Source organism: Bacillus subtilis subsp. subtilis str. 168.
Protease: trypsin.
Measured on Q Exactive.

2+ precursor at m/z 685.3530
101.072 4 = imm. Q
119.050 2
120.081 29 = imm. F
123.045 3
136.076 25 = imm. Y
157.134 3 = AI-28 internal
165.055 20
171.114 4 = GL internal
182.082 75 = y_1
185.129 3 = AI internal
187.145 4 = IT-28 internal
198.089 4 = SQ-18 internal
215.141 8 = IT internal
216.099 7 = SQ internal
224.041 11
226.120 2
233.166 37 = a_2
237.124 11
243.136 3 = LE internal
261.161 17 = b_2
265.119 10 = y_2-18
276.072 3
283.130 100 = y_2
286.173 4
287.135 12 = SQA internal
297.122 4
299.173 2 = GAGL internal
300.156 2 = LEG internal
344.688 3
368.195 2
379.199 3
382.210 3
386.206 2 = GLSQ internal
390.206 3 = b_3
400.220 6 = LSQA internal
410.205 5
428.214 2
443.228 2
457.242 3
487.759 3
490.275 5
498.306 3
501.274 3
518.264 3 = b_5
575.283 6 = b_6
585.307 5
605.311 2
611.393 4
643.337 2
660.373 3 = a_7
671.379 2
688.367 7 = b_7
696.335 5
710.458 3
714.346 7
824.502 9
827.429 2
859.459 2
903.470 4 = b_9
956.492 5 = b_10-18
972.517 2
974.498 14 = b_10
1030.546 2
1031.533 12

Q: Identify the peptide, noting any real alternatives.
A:
  FLEGAGLSQAITY (confident)

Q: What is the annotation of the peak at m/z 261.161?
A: The peak at m/z 261.161 comes from b_2, that is, the first 2 residues (FL), charge 1+.

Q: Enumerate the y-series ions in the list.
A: y1 and y2.